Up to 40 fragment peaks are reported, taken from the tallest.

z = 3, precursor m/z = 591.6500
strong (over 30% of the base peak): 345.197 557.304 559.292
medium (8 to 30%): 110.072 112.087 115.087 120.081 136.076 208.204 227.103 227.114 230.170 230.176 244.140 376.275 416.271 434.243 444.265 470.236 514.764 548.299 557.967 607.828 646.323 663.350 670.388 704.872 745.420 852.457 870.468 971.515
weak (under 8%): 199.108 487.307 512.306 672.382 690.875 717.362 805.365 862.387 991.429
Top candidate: [+229.1629]-DVDSRPEIQRLDT
Estimated probability: 99%
Share of listed intensity explained: 53%
Bond coverage: 6 of 12
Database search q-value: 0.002
Protein match: CKLF-like MARVEL transmembrane domain-containing protein 4 (CMTM4, Q8IZR5)
Residues: 196-208
Taxon: Homo sapiens
Cleavage: one end was not made by the enzyme
What each peak is:
112.09	imm. R-NH3
199.11	int PE-CO
227.10	int PE
230.17	whole tag
244.14	int SR
345.20	b1
416.27	a2
444.27	b2
470.24	int SRPE
514.76	b7^2
559.29	b3
607.83	y10^2
646.32	b4
704.87	b10-NH3^2
745.42	y6
971.52	y8

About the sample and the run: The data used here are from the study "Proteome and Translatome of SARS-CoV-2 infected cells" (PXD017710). Sample source (organism): Homo sapiens. Experimental condition: run type: fraction series; material: cells; fraction: 1. The peptides come from proteins digested with trypsin. Spectra were recorded on Q Exactive HF using HCD fragmentation.